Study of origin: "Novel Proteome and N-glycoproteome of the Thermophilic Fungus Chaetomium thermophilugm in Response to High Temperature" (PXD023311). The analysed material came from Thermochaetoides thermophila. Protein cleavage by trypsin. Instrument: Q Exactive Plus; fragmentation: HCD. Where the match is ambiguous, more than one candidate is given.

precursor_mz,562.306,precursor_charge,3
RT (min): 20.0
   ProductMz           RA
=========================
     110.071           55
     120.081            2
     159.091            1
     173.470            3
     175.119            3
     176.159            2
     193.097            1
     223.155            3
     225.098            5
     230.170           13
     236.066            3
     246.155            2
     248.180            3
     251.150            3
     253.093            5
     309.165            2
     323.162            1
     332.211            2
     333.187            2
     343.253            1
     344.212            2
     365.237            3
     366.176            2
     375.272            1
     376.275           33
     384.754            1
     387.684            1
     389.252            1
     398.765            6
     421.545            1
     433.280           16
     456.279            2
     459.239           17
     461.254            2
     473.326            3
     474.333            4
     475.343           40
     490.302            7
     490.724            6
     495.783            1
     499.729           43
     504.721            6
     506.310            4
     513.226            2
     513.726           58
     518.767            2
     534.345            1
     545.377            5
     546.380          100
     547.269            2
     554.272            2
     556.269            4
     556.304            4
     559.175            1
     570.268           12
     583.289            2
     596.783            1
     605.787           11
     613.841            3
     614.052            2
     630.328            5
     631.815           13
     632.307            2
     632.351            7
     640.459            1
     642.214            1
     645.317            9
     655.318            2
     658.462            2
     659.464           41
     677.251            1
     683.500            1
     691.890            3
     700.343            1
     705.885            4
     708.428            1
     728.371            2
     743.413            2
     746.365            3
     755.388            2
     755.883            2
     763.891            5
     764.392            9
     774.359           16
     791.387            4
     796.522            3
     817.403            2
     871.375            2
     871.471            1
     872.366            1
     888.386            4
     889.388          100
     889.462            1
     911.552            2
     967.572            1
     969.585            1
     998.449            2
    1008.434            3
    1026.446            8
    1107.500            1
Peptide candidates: {"[+229.1629]-NDWEDHLAVK[+229.1629]": "firm"}
Intensity explained: 71%; Backbone bonds with an ion: 9 of 9; Protein's organism: Chaetomium thermophilum; Neutral mass: 1683.896 Da; Peptide ends: one end was not made by the enzyme; Order not fixed by the main ion series: none
Fragment matches: 110.07 imm. H | 159.09 imm. W | 223.16 int HL-28 | 225.10 int DH-28 | 230.17 cleaved tag | 251.15 int HL | 253.09 int DH | 344.21 b1 | 366.18 int DHL | 376.28 y1 | 398.77 y5^2 | 456.28 y6^2 | 459.24 b2 | 475.34 y2 | 504.72 b6-18^2 | 513.73 b6^2 | 546.38 y3 | 556.30 parent-18^3 | 570.27 b7^2 | 596.78 b8-18^2 | 605.79 b8^2 | 613.84 y8^2 | 645.32 b3 | 655.32 b9^2 | 659.46 y4 | 746.37 a4 | 774.36 b4 | 796.52 y5 | 871.38 b5-18 | 872.37 b5-17 | 889.39 b5 | 911.55 y6 | 998.45 a6 | 1008.43 b6-18 | 1026.45 b6